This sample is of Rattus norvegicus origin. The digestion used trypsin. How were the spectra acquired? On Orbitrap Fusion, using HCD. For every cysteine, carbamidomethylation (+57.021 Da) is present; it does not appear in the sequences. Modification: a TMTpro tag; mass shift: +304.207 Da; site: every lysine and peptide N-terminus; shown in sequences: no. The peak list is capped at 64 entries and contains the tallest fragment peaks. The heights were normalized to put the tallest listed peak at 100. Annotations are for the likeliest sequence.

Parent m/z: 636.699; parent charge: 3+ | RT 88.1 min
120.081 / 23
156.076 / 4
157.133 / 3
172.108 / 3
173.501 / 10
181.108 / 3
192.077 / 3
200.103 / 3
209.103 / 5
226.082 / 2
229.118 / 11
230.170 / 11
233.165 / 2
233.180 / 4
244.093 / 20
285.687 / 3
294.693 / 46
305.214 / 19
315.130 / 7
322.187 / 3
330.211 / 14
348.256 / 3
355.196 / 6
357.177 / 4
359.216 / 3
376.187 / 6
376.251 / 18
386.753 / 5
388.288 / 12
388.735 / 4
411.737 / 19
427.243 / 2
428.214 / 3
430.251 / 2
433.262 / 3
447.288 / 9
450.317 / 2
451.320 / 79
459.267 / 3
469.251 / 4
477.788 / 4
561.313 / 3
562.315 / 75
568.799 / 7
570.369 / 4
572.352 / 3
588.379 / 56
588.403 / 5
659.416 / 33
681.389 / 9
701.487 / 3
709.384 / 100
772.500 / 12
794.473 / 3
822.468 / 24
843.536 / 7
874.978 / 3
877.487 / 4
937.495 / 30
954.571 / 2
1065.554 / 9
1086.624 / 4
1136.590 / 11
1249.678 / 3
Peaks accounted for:
451.32 y1 +K
588.38 y2 +H
294.69 y2++
659.42 y3 +A
330.21 y3++
772.50 y4 +L
386.75 y4++
843.54 y5 +A
1086.62 y7 +DQ
376.25 b1 +A
447.29 b2 +A
562.32 b3 +D
709.38 b4 +F
822.47 b5 +I
937.50 b6 +D
1065.55 b7 +Q
1136.59 b8 +A
1249.68 b9 +L
570.37 y2-H2O
954.57 y6-NH3
477.79 y6-NH3++
348.26 a1
681.39 a4
794.47 a5
172.11 int QA-CO
181.11 int AH-CO
200.10 int QA
209.10 int AH
229.12 int ID
244.09 int DQ
315.13 int DQA
322.19 int LAH
357.18 int IDQ
376.19 int DFI
428.21 int IDQA
120.08 imm. F
305.21 intact tag
Call: AADFIDQALAHK
Est. probability: 0.99
Modified residues: only the fixed ones | Calculated monoisotopic mass: 1907.0762 Da | Intensity explained: 84% | Bonds covered: 11 of 11 | Protein match: Dual specificity protein phosphatase (Dusp3, A0ABK0LDS2) | Protein positions: 131-142 | Species: Rattus norvegicus | Neutral mass: 1907.075 Da | Residues the ladder does not order: none